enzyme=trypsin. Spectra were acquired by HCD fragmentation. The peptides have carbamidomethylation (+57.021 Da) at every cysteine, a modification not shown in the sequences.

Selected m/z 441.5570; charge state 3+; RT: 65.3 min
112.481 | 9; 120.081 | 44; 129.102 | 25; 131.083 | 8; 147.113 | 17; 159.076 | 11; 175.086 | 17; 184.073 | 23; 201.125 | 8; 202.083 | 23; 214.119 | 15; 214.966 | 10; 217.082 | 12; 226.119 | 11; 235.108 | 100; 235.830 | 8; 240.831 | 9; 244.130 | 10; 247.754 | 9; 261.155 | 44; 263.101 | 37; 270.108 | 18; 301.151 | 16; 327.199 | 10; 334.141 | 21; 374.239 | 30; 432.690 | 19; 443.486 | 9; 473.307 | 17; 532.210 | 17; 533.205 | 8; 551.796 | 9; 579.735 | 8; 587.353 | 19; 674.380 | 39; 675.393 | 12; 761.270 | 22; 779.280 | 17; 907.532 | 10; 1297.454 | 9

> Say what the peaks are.
147.113 y1 +K | 261.155 y2 +N | 131.083 y2(2+) | 374.239 y3 +L | 473.307 y4 +V | 587.353 y5 +N | 674.380 y6 +S | 263.101 b2 +DF | 334.141 b3 +A | 129.102 y1-H2O | 244.130 y2-NH3 | 532.210 b5-H2O | 235.108 a2 | 159.076 int AS | 184.073 int SN-H2O | 202.083 int SN | 214.119 int NV | 217.082 int SE | 301.151 int VSN | 120.081 immonium F

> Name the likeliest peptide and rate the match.
DFASEVSNVLNK
Confidence: very high

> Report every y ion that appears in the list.
y1, y2, y3, y4, y5 and y6.

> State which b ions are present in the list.
b2 and b3.